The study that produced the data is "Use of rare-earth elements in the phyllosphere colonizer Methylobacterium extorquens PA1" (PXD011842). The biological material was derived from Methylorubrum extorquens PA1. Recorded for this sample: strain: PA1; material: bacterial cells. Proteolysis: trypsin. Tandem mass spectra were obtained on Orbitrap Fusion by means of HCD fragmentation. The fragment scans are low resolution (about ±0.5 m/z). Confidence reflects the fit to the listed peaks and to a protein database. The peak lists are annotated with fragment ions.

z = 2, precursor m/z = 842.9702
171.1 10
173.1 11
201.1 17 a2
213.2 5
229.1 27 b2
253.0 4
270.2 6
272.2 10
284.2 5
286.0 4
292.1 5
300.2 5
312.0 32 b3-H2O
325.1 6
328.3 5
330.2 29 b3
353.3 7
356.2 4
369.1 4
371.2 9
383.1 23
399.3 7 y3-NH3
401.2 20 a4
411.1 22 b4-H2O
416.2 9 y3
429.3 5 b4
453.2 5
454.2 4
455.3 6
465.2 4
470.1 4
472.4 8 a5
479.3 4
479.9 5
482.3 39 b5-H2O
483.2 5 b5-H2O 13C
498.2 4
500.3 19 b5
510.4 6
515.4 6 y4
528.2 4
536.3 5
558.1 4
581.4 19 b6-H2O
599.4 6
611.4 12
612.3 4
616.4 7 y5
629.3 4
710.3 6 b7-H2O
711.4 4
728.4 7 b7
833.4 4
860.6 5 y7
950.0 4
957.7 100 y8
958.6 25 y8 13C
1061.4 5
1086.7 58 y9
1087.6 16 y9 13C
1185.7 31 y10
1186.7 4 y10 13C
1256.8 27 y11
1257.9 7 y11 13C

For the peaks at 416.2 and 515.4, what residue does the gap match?
Gap of 99.2 observed, consistent with residue mass 99.1 for valine (V).

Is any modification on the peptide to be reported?
No modification to report.

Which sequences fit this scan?
- VETVAVEPMLTVLQR, 99%

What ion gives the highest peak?
m/z 957.7, ion y8, the last 8 residues (PMLTVLQR), charge 1+.

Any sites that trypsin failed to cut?
Count: 0.

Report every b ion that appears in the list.
b2, b3, b4, b5 and b7.

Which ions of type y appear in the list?
y3, y4, y5, y7, y8, y9, y10 and y11.